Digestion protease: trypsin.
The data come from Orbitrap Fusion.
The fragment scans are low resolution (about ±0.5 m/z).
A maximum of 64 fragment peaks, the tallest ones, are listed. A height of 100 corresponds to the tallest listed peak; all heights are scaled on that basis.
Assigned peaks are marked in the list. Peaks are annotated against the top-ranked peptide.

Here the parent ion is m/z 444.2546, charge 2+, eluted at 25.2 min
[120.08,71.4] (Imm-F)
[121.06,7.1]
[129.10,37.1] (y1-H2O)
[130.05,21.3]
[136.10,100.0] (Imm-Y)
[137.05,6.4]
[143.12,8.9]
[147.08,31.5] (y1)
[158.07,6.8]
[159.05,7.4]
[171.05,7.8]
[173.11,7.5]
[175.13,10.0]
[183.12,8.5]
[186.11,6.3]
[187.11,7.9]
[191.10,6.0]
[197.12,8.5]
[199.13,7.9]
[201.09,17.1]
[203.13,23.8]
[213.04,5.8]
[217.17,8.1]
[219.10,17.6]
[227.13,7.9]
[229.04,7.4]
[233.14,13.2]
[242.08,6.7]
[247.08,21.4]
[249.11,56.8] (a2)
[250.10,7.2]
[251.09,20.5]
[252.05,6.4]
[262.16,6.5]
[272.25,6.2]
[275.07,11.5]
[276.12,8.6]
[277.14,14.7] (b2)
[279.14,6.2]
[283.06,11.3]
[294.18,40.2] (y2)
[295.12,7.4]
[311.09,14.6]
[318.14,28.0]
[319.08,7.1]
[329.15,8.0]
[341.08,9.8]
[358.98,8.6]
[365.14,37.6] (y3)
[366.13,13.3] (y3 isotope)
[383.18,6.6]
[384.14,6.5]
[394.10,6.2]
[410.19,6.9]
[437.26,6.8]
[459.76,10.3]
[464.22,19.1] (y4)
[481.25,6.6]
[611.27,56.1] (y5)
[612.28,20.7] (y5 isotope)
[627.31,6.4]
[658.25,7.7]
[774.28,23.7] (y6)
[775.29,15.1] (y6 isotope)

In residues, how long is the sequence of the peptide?
A total of 7 residues.

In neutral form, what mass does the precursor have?
886.495 Da. Working: subtract the proton mass 1.00728 from the m/z, then multiply by 2.

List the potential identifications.
#1 LYFVAFK (0.99)

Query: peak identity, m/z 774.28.
m/z 774.28 is identified as y6, representing the last 6 residues (YFVAFK), charge 1+.